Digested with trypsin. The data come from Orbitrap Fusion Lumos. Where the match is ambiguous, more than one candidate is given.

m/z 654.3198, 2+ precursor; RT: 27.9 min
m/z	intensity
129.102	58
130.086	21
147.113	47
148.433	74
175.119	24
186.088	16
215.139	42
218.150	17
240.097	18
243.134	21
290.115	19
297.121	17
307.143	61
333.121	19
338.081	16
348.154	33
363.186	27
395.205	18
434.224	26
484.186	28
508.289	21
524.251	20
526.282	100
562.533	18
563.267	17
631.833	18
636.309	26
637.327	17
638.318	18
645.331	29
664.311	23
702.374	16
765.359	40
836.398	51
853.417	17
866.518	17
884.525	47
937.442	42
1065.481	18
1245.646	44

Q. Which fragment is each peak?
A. 147.11 [y1+ +K], 363.19 [y3+ +SE], 434.22 [y4+ +A], 563.27 [y5+ +E], 664.31 [y6+ +T], 765.36 [y7+ +T], 836.40 [y8+ +A], 937.44 [y9+ +T], 243.13 [b2+ +IE], 129.10 [y1-H2O+], 130.09 [y1-NH3+], 524.25 [y10-H2O++], 215.14 [a2+]

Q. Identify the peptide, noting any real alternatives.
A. IEQTATTEASEK
ID confidence: very high
Also possible: none

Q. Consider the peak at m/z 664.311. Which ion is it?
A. The ion y6+ accounts for m/z 664.311: the last 6 residues (TEASEK), charge 1+.